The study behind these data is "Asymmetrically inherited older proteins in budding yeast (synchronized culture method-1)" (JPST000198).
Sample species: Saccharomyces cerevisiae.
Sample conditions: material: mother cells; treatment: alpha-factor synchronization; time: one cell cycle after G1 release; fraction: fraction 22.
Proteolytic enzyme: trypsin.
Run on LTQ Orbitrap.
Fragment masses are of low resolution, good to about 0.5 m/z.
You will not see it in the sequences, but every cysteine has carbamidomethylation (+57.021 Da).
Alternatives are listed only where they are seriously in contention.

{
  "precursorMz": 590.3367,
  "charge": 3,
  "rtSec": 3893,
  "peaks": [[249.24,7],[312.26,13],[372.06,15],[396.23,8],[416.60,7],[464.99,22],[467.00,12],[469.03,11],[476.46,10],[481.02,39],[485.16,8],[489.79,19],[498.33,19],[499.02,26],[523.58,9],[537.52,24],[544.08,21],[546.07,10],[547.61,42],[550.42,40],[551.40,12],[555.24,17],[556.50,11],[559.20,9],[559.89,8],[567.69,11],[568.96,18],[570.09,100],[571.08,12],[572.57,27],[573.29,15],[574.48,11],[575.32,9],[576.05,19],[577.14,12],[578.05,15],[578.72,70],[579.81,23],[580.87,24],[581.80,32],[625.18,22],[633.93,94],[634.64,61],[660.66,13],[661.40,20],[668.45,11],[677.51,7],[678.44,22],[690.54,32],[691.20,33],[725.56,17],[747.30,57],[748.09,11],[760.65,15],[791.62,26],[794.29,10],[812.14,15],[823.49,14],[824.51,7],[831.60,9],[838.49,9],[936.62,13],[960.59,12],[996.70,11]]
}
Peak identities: a2 = 249.24; y8++ = 396.23; y9++ = 464.99; b8-H2O++ = 481.02; y15+++ = 547.61; y6 = 550.42; y6 isotope = 551.40; y11++ = 570.09; y12++ = 633.93; y7-NH3 = 661.40; y7 = 678.44; y13++ = 690.54; y14++ = 747.30; y8 = 791.62
Best match: EFLIKPLHLQGSTASK
Assignment confidence: high, 99%
Modifications: none; Monoisotopic mass: 1767.9883 Da; Bond coverage: 9 of 15; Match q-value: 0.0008; Observed mass: 1767.988 Da